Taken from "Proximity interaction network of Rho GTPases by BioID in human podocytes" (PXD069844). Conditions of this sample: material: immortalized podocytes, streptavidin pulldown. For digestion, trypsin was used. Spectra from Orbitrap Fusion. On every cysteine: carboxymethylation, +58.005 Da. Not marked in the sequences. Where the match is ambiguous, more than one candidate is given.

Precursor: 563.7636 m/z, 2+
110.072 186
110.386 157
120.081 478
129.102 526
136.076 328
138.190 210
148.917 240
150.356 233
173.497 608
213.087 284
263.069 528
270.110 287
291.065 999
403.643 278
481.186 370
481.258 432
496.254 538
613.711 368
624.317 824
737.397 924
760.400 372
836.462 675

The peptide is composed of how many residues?
9 residues long.

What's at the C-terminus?
Arginine, symbol R.

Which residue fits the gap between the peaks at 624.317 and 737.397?
Observed 113.080, residue mass 113.084, matched to leucine or isoleucine (L/I).

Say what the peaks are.
496.254 [y4]; 624.317 [y5 +Q]; 737.397 [y6 +L]; 836.462 [y7 +V]; 291.065 [b2 +CE]; 263.069 [a2]; 136.076 [Imm-Y]

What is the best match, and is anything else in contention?
CEVLQYSAR [high]

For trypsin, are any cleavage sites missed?
None present.